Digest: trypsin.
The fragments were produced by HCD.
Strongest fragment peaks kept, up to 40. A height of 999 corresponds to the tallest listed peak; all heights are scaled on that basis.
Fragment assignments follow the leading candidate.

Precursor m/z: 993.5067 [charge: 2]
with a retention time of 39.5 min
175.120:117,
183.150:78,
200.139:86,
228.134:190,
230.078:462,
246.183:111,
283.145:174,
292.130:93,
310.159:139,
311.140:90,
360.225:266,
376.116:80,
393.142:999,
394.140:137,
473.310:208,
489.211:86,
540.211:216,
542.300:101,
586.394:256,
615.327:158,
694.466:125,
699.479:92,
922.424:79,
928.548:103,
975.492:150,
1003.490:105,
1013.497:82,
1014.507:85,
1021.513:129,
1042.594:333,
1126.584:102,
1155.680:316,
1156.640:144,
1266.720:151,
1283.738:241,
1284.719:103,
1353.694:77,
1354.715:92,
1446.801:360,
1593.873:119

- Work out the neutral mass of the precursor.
  Subtract 1.00728 from the m/z and multiply the result by 2: 1984.999 Da.

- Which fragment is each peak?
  [(246.183, "y2"), (360.225, "y3"), (473.310, "y4"), (586.394, "y5"), (699.479, "y6"), (928.548, "y8"), (1042.594, "y9"), (1155.680, "y10"), (1283.738, "y11"), (1446.801, "y12"), (1593.873, "y13"), (230.078, "b2"), (393.142, "b3"), (540.211, "b4"), (1266.720, "y11-NH3"), (376.116, "b3-NH3"), (200.139, "int LN-CO"), (228.134, "int LN"), (283.145, "int YF-CO"), (292.130, "int YQ"), (311.140, "int YF")]

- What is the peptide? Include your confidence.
  NDYFYQLNNDILLNVK, 0.99

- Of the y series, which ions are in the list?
  y2, y3, y4, y5, y6, y8, y9, y10, y11, y12 and y13.